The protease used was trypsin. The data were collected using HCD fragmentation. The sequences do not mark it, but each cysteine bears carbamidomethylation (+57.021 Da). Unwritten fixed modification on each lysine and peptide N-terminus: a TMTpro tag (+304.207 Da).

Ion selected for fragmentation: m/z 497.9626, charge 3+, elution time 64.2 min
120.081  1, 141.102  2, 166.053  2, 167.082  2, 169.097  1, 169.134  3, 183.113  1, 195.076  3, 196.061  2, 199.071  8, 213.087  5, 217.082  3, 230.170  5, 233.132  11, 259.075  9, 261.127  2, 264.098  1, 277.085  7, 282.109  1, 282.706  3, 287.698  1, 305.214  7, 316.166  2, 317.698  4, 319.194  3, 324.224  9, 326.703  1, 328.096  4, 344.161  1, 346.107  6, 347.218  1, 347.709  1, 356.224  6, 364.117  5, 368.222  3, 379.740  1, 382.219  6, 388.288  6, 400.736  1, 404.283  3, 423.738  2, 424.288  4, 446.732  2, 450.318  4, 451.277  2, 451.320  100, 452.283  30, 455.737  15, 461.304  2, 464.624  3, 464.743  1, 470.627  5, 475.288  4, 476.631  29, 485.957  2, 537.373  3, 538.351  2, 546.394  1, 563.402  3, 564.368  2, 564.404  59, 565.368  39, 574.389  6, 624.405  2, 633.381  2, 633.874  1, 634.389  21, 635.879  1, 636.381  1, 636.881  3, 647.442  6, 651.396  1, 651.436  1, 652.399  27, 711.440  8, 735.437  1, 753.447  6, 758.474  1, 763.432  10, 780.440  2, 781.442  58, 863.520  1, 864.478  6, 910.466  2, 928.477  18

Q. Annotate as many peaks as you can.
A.
y1: 451.320
y2: 564.404
y2^2: 282.706
y3: 711.440
y3^2: 356.224
b1: 452.283
b2: 565.368
b3: 652.399
b4: 781.442
b5: 928.477
y2-H2O: 546.394
y3-CH4SO: 647.442
y3-CH4SO^2: 324.224
y3-NH3^2: 347.709
y5-CH4SO: 863.520
b3-H2O: 634.389
b4-H2O: 763.432
b5-CH4SO: 864.478
b5-H2O: 910.466
a1: 424.288
a2: 537.373
a3: 624.405
a4: 753.447
precursor-CH4SO^3: 476.631
int. SE-H2O: 199.071
int. SE: 217.082
int. M(ox)L-CO: 233.132
int. EM(ox)-H2O: 259.075
int. M(ox)L: 261.127
int. EM(ox): 277.085
int. SEM(ox)-H2O: 346.107
int. SEM(ox): 364.117
Imm-F: 120.081
tag ion: 305.214

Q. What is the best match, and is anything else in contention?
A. FLSEM(ox)LK
How sure: 0.99

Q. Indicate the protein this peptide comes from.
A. Desmoplakin (Dsp, E9Q557), residues 1028 to 1034.